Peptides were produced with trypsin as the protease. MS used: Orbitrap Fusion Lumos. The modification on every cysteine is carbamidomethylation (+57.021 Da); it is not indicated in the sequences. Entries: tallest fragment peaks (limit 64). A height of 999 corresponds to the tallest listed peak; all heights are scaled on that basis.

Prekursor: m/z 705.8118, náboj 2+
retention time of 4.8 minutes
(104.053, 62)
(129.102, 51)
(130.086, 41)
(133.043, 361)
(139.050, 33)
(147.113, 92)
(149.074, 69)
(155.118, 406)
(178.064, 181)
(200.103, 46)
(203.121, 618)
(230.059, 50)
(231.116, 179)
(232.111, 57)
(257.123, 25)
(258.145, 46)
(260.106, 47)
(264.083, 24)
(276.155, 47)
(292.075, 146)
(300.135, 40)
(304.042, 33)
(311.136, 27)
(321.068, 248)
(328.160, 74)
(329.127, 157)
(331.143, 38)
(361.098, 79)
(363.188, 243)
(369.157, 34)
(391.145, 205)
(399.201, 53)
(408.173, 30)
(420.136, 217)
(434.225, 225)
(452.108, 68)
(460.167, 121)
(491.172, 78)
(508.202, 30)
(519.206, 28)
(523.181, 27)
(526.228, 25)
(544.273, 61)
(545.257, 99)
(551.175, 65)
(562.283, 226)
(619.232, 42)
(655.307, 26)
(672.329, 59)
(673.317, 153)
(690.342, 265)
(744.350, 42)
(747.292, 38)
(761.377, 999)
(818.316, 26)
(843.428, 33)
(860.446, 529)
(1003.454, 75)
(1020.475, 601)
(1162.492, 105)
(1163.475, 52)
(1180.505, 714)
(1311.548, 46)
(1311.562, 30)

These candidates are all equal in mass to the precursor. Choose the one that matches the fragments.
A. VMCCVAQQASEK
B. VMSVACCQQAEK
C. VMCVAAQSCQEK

A; VMCCVAQQASEK.

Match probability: 99%
Peaks accounted for: 147.113 -> y1 +K, 276.155 -> y2 +E, 363.188 -> y3 +S, 434.225 -> y4 +A, 562.283 -> y5 +Q, 690.342 -> y6 +Q, 761.377 -> y7 +A, 860.446 -> y8 +V, 1020.475 -> y9 +C, 1180.505 -> y10 +C, 1311.548 -> y11 +M, 231.116 -> b2 +VM, 391.145 -> b3 +C, 551.175 -> b4 +C, 129.102 -> y1-H2O, 130.086 -> y1-NH3, 258.145 -> y2-H2O, 544.273 -> y5-H2O, 545.257 -> y5-NH3, 672.329 -> y6-H2O, 673.317 -> y6-NH3, 744.350 -> y7-NH3, 1003.454 -> y9-NH3, 1162.492 -> y10-H2O, 1163.475 -> y10-NH3, 203.121 -> a2, 523.181 -> a4, 200.103 -> int. AQ, 232.111 -> int. CV-CO, 257.123 -> int. QQ, 260.106 -> int. CV, 264.083 -> int. MC-CO, 292.075 -> int. MC, 321.068 -> int. CC, 328.160 -> int. AQQ, 331.143 -> int. CVA, 399.201 -> int. AQQA, 420.136 -> int. CCV, 452.108 -> int. MCC, 491.172 -> int. CCVA, 104.053 -> imm(M), 133.043 -> imm(C(cam))